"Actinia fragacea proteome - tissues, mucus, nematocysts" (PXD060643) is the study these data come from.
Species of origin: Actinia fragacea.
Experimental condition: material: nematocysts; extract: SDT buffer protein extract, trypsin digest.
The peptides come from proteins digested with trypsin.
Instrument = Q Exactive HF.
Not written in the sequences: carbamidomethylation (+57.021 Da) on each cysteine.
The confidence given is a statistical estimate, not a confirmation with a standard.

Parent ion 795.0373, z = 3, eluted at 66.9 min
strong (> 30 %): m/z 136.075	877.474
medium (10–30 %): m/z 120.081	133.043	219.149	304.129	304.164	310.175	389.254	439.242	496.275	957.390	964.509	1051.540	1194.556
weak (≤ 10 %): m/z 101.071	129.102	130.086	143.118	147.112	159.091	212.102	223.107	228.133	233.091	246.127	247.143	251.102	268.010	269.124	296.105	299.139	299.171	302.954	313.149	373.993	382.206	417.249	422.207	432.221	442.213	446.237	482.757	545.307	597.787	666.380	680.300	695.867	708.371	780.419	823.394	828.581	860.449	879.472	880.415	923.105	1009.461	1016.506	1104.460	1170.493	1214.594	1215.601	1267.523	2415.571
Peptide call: VFGIQYDGECYSSPNGLSVYK, very strong
Mods: only the fixed ones | Monoisotopic mass: 2382.0838 Da | Explained intensity: 75% | Bond coverage: 17 of 20 | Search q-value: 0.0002 | Protein match: Uncharacterized protein LOC116302554 (LOC116302554, A0A6P8IME2) | Position in protein: 514-534 | Precursor neutral mass: 2382.090 Da | Stretches of unproven order: V1-F2, G16-L17, S18-V19
Peak assignments: imm Q (101.071), imm F (120.081), y(1)-H2O (129.102), y(1)-NH3 (130.086), imm C(cam) (133.043), imm Y (136.075), y(1) (147.112), int(PN) (212.102), a(2) (219.149), int(YS-CO) (223.107), int(YS-H2O) (233.091), b(2) (247.143), int(YS) (251.102), int(PNG) (269.124), int(GIQ) (299.171), b(3) (304.164), y(2) (310.175), y(7)-NH3^2 (382.206), a(4) (389.254), b(4) (417.249), y(8)^2 (439.242), int(FGIQ) (446.237), y(9)^2 (482.757), y(4) (496.275), b(5) (545.307), y(6) (666.380), b(6) (708.371), y(7) (780.419), b(7) (823.394), y(8)-NH3 (860.449), y(8) (877.474), b(8) (880.415), y(9) (964.509), b(9) (1009.461), y(10) (1051.540), y(11) (1214.594), y(11) isotope (1215.601)